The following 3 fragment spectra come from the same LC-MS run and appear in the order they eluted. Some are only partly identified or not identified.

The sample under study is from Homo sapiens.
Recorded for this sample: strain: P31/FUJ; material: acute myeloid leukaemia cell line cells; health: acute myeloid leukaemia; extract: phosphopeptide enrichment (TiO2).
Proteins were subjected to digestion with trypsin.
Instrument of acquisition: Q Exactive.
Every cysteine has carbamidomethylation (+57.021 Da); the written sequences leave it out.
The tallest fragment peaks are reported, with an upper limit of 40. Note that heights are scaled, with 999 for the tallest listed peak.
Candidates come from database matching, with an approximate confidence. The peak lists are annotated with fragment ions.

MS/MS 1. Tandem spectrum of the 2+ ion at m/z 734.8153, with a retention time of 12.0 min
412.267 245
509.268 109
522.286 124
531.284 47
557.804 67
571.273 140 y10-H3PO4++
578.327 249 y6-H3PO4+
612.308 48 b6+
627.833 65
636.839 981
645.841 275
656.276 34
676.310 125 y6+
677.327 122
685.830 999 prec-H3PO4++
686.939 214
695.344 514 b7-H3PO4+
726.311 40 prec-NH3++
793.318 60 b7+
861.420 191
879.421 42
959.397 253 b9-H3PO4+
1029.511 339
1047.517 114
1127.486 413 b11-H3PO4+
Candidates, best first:
* ASAPERT(+79.97)PS(+79.97)PAPK - fairly high

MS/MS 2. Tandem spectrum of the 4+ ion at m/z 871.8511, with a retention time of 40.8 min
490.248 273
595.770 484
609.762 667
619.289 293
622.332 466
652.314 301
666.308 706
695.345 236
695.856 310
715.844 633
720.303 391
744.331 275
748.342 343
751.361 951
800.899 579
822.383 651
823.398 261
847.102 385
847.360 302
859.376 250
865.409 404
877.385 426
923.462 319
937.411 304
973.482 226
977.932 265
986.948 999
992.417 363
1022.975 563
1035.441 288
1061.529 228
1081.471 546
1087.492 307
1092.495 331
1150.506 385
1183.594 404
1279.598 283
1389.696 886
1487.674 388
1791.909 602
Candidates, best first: no confident match

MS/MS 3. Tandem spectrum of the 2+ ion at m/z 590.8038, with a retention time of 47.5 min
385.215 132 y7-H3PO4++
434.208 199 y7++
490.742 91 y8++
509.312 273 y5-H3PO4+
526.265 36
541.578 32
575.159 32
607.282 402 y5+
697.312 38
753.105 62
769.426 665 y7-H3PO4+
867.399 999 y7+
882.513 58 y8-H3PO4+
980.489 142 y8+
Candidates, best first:
* SILPYPVS(+79.97)PK - fairly high